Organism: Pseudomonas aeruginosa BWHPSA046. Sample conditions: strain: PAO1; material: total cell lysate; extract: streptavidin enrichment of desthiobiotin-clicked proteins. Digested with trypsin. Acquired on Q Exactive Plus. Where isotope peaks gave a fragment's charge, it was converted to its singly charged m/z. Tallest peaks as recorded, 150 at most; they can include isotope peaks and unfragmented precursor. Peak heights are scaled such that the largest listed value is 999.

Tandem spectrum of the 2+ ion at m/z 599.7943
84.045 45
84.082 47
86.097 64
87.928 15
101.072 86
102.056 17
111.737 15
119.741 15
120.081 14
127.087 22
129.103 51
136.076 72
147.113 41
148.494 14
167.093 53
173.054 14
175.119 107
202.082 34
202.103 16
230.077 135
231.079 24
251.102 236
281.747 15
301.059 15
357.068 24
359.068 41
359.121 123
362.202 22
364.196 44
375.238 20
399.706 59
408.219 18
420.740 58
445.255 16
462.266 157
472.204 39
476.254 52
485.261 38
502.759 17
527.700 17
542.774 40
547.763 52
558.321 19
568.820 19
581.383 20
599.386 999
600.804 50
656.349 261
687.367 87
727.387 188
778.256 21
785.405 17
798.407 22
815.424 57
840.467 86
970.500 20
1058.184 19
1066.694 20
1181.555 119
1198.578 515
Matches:
1. NDELAH(cam)SSIR (prob. 90%)
Chemical formula: C48H79N17O19 | Intensity explained: 45% | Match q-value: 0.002 | Protein: Cysteine desulfurase IscS (iscS, Q9HXI8) | Protein positions: 345-354
Peak assignments: 1198.578 is precursor; 656.349 is y5; 727.387 is y6; 462.266 is y4; 230.077 is b2; 359.121 is b3; 175.119 is y1; 840.467 is y7; 86.097 is Imm-L/I; 420.740 is y7++; 476.254 is y8-H2O++; 84.045 is Imm-E-H2O; 364.196 is y6++; 542.774 is y9++; 472.204 is b4; 485.261 is y8++; 202.082 is a2; 231.079 is b2 M+1; 375.238 is y3; 102.056 is Imm-E